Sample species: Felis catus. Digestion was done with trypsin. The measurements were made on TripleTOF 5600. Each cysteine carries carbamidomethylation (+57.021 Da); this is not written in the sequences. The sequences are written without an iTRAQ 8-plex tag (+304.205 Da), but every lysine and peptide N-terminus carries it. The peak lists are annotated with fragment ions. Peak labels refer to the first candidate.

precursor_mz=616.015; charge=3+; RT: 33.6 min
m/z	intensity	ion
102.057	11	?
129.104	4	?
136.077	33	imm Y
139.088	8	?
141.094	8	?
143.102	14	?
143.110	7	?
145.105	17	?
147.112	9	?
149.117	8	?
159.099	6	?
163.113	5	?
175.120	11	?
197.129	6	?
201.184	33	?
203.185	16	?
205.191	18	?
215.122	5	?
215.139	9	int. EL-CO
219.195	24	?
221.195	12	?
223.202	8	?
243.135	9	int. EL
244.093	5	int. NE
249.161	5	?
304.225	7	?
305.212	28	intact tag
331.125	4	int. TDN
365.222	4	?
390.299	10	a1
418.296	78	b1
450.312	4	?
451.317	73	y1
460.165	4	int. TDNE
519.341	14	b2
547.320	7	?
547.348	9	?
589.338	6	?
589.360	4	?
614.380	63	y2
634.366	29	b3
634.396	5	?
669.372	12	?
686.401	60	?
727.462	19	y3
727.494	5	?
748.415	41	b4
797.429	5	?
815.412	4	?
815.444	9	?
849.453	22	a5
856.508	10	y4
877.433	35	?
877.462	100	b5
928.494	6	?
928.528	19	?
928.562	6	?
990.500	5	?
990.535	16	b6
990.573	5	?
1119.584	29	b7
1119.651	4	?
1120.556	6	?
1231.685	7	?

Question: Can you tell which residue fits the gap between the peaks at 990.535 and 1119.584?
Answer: The match is glutamate (E): gap 129.049, residue mass 129.043.

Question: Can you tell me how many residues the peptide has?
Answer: 10 residues long.

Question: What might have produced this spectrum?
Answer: ITDNELELYK, probability 99%

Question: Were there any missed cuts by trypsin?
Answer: No site was missed.